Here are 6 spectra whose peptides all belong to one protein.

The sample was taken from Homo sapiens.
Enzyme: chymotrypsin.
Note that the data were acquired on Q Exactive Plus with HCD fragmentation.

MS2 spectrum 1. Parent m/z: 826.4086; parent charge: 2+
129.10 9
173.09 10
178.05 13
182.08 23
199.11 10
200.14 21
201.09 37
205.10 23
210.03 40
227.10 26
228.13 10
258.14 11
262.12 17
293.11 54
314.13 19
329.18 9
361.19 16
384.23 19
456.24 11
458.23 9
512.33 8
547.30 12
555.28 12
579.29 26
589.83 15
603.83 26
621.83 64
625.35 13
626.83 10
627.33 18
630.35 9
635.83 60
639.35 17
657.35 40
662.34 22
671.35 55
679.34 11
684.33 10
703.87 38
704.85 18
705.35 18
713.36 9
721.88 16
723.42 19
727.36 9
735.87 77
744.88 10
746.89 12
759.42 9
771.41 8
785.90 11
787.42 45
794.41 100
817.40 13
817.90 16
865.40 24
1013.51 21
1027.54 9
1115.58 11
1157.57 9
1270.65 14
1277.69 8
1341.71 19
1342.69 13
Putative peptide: NLRKM[+15.9949]GAPESGLAEY - 0.99
Fragment ions:
129.10 9 unknown
173.09 10 int. AE-CO
178.05 13 unknown
182.08 23 y1
199.11 10 int. PE-CO
200.14 21 a2
201.09 37 int. AE
205.10 23 unknown
210.03 40 unknown
227.10 26 int. PE
228.13 10 b2
258.14 11 int. SGL
262.12 17 unknown
293.11 54 y2-H2O
314.13 19 int. PES
329.18 9 int. SGLA
361.19 16 unknown
384.23 19 b3
456.24 11 unknown
458.23 9 unknown
512.33 8 b4
547.30 12 unknown
555.28 12 int. PESGLA
579.29 26 b11²⁺
589.83 15 unknown
603.83 26 unknown
621.83 64 unknown
625.35 13 unknown
626.83 10 b12-H2O²⁺
627.33 18 b12-NH3²⁺
630.35 9 unknown
635.83 60 b12²⁺
639.35 17 unknown
657.35 40 unknown
662.34 22 b13-H2O²⁺
671.35 55 b13²⁺
679.34 11 unknown
684.33 10 unknown
703.87 38 unknown
704.85 18 unknown
705.35 18 unknown
713.36 9 unknown
721.88 16 unknown
723.42 19 b7-CH4SO
727.36 9 b14-NH3²⁺
735.87 77 b14²⁺
744.88 10 unknown
746.89 12 unknown
759.42 9 a7
771.41 8 unknown
785.90 11 unknown
787.42 45 b7
794.41 100 p-CH4SO²⁺
817.40 13 p-H2O²⁺
817.90 16 p-NH3²⁺
865.40 24 y8
1013.51 21 b9
1027.54 9 unknown
1115.58 11 unknown
1157.57 9 b11
1270.65 14 b12
1277.69 8 b13-CH4SO
1341.71 19 b13
1342.69 13 unknown

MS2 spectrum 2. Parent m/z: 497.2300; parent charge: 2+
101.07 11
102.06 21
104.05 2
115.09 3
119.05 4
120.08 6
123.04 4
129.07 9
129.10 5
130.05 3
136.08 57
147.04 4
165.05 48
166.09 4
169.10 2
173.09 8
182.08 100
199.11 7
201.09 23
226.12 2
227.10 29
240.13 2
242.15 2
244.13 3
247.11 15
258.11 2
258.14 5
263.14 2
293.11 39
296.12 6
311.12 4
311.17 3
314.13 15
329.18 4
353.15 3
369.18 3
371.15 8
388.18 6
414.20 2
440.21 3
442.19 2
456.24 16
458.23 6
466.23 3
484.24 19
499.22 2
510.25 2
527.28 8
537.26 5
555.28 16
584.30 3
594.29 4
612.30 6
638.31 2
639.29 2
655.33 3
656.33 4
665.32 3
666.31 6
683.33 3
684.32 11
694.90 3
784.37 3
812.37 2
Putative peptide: GAPESGLAEY - 0.99
Fragment ions:
101.07 11 a2
102.06 21 immonium E
104.05 2 unknown
115.09 3 unknown
119.05 4 unknown
120.08 6 unknown
123.04 4 unknown
129.07 9 b2
129.10 5 unknown
130.05 3 unknown
136.08 57 immonium Y
147.04 4 unknown
165.05 48 unknown
166.09 4 unknown
169.10 2 int. AP
173.09 8 int. AE-CO
182.08 100 y1
199.11 7 int. PE-CO
201.09 23 int. AE
226.12 2 b3
227.10 29 int. PE
240.13 2 int. SGL-H2O
242.15 2 int. GLA
244.13 3 unknown
247.11 15 unknown
258.11 2 unknown
258.14 5 int. SGL
263.14 2 unknown
293.11 39 y2-H2O
296.12 6 int. PES-H2O
311.12 4 y2
311.17 3 unknown
314.13 15 int. PES
329.18 4 int. SGLA
353.15 3 unknown
369.18 3 unknown
371.15 8 int. PESG
388.18 6 unknown
414.20 2 a5
440.21 3 unknown
442.19 2 b5
456.24 16 unknown
458.23 6 unknown
466.23 3 unknown
484.24 19 int. PESGL
499.22 2 b6
510.25 2 unknown
527.28 8 unknown
537.26 5 unknown
555.28 16 int. PESGLA
584.30 3 a7
594.29 4 b7-H2O
612.30 6 b7
638.31 2 unknown
639.29 2 y6
655.33 3 unknown
656.33 4 unknown
665.32 3 b8-H2O
666.31 6 unknown
683.33 3 b8
684.32 11 unknown
694.90 3 unknown
784.37 3 unknown
812.37 2 b9

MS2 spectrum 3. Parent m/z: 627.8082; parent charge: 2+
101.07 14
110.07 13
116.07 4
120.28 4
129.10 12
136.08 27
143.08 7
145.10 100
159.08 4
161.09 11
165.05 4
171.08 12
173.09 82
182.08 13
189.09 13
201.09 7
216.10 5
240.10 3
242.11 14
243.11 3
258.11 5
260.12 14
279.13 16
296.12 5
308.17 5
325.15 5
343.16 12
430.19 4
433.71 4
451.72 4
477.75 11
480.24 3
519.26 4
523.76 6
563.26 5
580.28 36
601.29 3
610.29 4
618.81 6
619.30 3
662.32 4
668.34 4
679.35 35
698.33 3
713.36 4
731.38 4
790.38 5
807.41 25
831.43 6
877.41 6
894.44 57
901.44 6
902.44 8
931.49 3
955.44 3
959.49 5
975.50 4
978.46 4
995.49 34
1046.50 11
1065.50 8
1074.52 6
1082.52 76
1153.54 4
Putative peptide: TASTSQVRQNY - 0.99
Fragment ions:
101.07 14 immonium Q
110.07 13 unknown
116.07 4 unknown
120.28 4 unknown
129.10 12 unknown
136.08 27 immonium Y
143.08 7 unknown
145.10 100 a2
159.08 4 int. AS
161.09 11 int. ST-CO
165.05 4 unknown
171.08 12 int. ST-H2O
173.09 82 b2
182.08 13 y1
189.09 13 int. ST
201.09 7 unknown
216.10 5 int. SQ
240.10 3 unknown
242.11 14 b3-H2O
243.11 3 unknown
258.11 5 unknown
260.12 14 b3
279.13 16 unknown
296.12 5 y2
308.17 5 unknown
325.15 5 unknown
343.16 12 b4-H2O
430.19 4 b5-H2O
433.71 4 unknown
451.72 4 unknown
477.75 11 unknown
480.24 3 unknown
519.26 4 unknown
523.76 6 unknown
563.26 5 y4-NH3
580.28 36 y4
601.29 3 unknown
610.29 4 unknown
618.81 6 p-H2O²⁺
619.30 3 p-NH3²⁺
662.32 4 y5-NH3
668.34 4 unknown
679.35 35 y5
698.33 3 unknown
713.36 4 unknown
731.38 4 unknown
790.38 5 y6-NH3
807.41 25 y6
831.43 6 b8
877.41 6 y7-NH3
894.44 57 y7
901.44 6 unknown
902.44 8 unknown
931.49 3 unknown
955.44 3 unknown
959.49 5 b9
975.50 4 unknown
978.46 4 y8-NH3
995.49 34 y8
1046.50 11 unknown
1065.50 8 y9-NH3
1074.52 6 unknown
1082.52 76 y9
1153.54 4 unknown

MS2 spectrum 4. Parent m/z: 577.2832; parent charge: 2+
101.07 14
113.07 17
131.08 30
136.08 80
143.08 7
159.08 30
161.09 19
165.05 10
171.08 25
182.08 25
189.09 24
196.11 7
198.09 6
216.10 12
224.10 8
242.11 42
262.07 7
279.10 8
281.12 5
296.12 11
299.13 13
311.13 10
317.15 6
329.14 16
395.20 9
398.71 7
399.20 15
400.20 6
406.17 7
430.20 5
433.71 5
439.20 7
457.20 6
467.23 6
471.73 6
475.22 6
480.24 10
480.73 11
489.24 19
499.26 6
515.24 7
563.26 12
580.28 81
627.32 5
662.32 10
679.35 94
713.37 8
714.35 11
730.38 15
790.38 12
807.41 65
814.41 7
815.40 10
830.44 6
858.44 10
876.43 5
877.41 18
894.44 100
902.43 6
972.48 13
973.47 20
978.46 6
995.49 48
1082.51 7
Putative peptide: ASTSQVRQNY - 0.99
Fragment ions:
101.07 14 immonium Q
113.07 17 unknown
131.08 30 a2
136.08 80 immonium Y
143.08 7 unknown
159.08 30 b2
161.09 19 int. ST-CO
165.05 10 unknown
171.08 25 int. ST-H2O
182.08 25 y1
189.09 24 int. ST
196.11 7 unknown
198.09 6 int. SQ-H2O
216.10 12 int. SQ
224.10 8 unknown
242.11 42 b3-H2O
262.07 7 unknown
279.10 8 y2-NH3
281.12 5 unknown
296.12 11 y2
299.13 13 int. TSQ-H2O
311.13 10 unknown
317.15 6 int. TSQ
329.14 16 b4-H2O
395.20 9 unknown
398.71 7 unknown
399.20 15 unknown
400.20 6 unknown
406.17 7 y3-H2O
430.20 5 unknown
433.71 5 unknown
439.20 7 unknown
457.20 6 b5-H2O
467.23 6 unknown
471.73 6 unknown
475.22 6 b5
480.24 10 unknown
480.73 11 unknown
489.24 19 y8-H2O²⁺
499.26 6 unknown
515.24 7 unknown
563.26 12 y4-NH3
580.28 81 y4
627.32 5 unknown
662.32 10 y5-NH3
679.35 94 y5
713.37 8 unknown
714.35 11 unknown
730.38 15 b7
790.38 12 y6-NH3
807.41 65 y6
814.41 7 unknown
815.40 10 unknown
830.44 6 a8
858.44 10 b8
876.43 5 y7-H2O
877.41 18 y7-NH3
894.44 100 y7
902.43 6 unknown
972.48 13 b9
973.47 20 unknown
978.46 6 y8-NH3
995.49 48 y8
1082.51 7 y9

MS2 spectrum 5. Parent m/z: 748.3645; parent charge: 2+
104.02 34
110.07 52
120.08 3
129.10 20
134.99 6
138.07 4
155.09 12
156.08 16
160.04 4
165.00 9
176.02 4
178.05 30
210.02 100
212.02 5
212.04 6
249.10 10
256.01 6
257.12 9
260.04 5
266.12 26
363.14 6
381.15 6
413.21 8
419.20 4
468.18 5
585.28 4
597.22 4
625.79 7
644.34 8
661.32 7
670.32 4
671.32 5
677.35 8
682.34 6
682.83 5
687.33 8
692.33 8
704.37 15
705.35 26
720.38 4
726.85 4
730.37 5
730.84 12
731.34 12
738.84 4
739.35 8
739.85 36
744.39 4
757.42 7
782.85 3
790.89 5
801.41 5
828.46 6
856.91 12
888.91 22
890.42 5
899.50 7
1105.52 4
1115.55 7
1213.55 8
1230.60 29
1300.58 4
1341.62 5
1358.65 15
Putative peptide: HQDSEAAINRQIN - 0.99
Fragment ions:
104.02 34 unknown
110.07 52 immonium H
120.08 3 unknown
129.10 20 unknown
134.99 6 unknown
138.07 4 unknown
155.09 12 unknown
156.08 16 unknown
160.04 4 unknown
165.00 9 unknown
176.02 4 unknown
178.05 30 unknown
210.02 100 unknown
212.02 5 unknown
212.04 6 unknown
249.10 10 b2-NH3
256.01 6 unknown
257.12 9 unknown
260.04 5 unknown
266.12 26 b2
363.14 6 b3-H2O
381.15 6 b3
413.21 8 unknown
419.20 4 unknown
468.18 5 b4
585.28 4 unknown
597.22 4 b5
625.79 7 b11²⁺
644.34 8 y5
661.32 7 unknown
670.32 4 unknown
671.32 5 y12-NH3²⁺
677.35 8 unknown
682.34 6 b12²⁺
682.83 5 unknown
687.33 8 unknown
692.33 8 unknown
704.37 15 unknown
705.35 26 unknown
720.38 4 unknown
726.85 4 unknown
730.37 5 unknown
730.84 12 unknown
731.34 12 unknown
738.84 4 unknown
739.35 8 p-H2O²⁺
739.85 36 p-NH3²⁺
744.39 4 unknown
757.42 7 y6
782.85 3 unknown
790.89 5 unknown
801.41 5 unknown
828.46 6 y7
856.91 12 unknown
888.91 22 unknown
890.42 5 unknown
899.50 7 y8
1105.52 4 unknown
1115.55 7 y10
1213.55 8 y11-NH3
1230.60 29 y11
1300.58 4 unknown
1341.62 5 y12-NH3
1358.65 15 y12

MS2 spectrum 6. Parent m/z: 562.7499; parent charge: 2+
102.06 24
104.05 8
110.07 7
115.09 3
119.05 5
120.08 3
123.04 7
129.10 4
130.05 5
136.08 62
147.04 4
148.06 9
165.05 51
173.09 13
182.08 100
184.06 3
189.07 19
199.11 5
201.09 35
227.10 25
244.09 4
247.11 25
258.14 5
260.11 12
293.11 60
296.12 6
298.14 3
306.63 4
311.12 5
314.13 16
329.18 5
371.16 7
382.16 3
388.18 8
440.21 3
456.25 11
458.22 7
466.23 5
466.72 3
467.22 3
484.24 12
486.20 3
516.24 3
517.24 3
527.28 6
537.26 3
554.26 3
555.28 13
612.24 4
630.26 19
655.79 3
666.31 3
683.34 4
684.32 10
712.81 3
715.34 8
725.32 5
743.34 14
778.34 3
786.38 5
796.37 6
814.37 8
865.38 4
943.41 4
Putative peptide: MGAPESGLAEY - 0.99
Fragment ions:
102.06 24 immonium E
104.05 8 immonium M
110.07 7 unknown
115.09 3 unknown
119.05 5 unknown
120.08 3 unknown
123.04 7 unknown
129.10 4 unknown
130.05 5 unknown
136.08 62 immonium Y
147.04 4 unknown
148.06 9 unknown
165.05 51 unknown
173.09 13 int. AE-CO
182.08 100 y1
184.06 3 unknown
189.07 19 b2
199.11 5 int. PE-CO
201.09 35 int. AE
227.10 25 int. PE
244.09 4 unknown
247.11 25 unknown
258.14 5 int. SGL
260.11 12 b3
293.11 60 y2-H2O
296.12 6 int. PES-H2O
298.14 3 int. APE
306.63 4 unknown
311.12 5 y2
314.13 16 int. PES
329.18 5 int. SGLA
371.16 7 int. PESG
382.16 3 y3
388.18 8 unknown
440.21 3 unknown
456.25 11 unknown
458.22 7 unknown
466.23 5 unknown
466.72 3 unknown
467.22 3 unknown
484.24 12 int. PESGL
486.20 3 b5
516.24 3 unknown
517.24 3 unknown
527.28 6 unknown
537.26 3 unknown
554.26 3 unknown
555.28 13 int. PESGLA
612.24 4 b7-H2O
630.26 19 b7
655.79 3 unknown
666.31 3 unknown
683.34 4 unknown
684.32 10 unknown
712.81 3 unknown
715.34 8 a8
725.32 5 b8-H2O
743.34 14 b8
778.34 3 unknown
786.38 5 a9
796.37 6 b9-H2O
814.37 8 b9
865.38 4 y8
943.41 4 b10

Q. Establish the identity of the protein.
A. Ferritin heavy chain (FTH1, P02794).

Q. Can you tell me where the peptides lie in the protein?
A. TASTSQVRQNY (3-13), ASTSQVRQNY (4-13), HQDSEAAINRQIN (14-26), NLRKMGAPESGLAEY (155-169), MGAPESGLAEY (159-169), GAPESGLAEY (160-169).

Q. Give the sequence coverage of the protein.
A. 21% of the sequence (39 out of 183 residues).